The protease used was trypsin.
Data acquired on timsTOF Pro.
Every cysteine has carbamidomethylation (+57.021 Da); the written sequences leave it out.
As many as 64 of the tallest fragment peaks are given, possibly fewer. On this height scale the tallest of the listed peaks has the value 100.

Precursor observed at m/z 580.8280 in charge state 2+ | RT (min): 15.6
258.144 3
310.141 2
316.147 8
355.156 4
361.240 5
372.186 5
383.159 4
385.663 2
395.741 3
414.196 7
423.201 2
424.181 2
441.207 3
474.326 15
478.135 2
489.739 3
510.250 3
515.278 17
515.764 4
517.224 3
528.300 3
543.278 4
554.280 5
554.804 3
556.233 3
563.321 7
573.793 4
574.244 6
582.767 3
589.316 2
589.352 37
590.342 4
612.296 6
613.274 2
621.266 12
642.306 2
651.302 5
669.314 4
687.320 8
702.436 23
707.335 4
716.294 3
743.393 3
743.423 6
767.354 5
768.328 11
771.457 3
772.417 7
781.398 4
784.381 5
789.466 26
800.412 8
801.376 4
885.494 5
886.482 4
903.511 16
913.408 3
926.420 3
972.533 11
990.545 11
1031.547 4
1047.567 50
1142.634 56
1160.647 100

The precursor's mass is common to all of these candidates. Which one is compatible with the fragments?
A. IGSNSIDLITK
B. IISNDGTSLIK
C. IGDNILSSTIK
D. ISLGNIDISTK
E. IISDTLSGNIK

A = IGSNSIDLITK.

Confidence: near certain
Assigned peaks: 361.24 [y3], 474.33 [y4], 589.35 [y5], 702.44 [y6], 789.47 [y7], 903.51 [y8], 990.55 [y9], 1047.57 [y10], 258.14 [b3], 372.19 [b4], 687.32 [b7], 800.41 [b8], 771.46 [y7-18], 885.49 [y8-18], 886.48 [y8-17], 972.53 [y9-18], 515.28 [y10-18^2], 515.76 [y10-17^2], 355.16 [b4-17], 441.21 [b5-18], 669.31 [b7-18], 772.42 [a8], 1160.65 [parent], 316.15 [SID internal]